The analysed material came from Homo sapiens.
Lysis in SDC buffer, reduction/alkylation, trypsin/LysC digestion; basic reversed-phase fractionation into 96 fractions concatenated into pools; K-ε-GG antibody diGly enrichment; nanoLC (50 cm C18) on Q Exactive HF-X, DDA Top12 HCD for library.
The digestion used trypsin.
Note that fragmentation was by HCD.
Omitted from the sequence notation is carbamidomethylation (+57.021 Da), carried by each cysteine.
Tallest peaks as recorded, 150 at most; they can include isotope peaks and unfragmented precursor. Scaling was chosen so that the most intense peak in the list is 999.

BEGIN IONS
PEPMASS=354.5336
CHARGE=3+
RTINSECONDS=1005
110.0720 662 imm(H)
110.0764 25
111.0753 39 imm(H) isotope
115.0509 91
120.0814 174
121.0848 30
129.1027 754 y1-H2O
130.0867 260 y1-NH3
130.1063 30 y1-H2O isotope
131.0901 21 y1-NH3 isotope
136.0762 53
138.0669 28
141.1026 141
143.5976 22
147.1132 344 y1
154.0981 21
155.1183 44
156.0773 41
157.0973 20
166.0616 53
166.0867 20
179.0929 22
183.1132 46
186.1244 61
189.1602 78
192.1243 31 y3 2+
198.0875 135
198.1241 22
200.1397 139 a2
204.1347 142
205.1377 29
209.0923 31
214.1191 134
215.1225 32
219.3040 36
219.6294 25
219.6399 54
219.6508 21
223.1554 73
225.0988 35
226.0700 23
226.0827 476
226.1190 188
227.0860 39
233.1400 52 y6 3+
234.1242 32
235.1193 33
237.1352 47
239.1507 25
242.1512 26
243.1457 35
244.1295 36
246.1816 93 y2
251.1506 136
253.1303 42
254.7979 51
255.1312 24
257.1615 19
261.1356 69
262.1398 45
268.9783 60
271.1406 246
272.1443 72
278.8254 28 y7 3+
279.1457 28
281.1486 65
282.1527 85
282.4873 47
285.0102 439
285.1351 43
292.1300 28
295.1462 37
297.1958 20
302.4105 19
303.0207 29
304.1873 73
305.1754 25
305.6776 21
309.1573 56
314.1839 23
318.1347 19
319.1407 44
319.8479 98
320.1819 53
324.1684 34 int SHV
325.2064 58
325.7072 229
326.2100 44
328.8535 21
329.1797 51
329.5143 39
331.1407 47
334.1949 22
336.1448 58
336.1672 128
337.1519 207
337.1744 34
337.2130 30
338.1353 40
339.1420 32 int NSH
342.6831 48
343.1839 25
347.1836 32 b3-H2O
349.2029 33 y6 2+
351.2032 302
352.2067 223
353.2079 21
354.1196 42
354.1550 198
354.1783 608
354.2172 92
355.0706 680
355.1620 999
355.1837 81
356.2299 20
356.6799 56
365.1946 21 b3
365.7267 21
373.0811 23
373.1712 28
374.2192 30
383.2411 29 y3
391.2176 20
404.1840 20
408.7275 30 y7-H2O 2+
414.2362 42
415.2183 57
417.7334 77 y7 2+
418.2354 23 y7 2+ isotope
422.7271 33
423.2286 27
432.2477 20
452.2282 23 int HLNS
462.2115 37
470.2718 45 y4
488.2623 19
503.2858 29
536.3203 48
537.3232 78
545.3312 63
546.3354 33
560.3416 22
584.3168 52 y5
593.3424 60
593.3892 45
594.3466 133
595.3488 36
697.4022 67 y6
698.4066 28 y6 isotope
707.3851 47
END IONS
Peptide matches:
  NLHLNSHVK - 99%
Mods: none; Formula: C46H76N16O13; Calculated monoisotopic mass: 1060.5778 Da; Error: +1.1 ppm; Share of listed intensity explained: 23%; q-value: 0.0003; Taxon: Homo sapiens; Residues the ladder does not order: N1-L2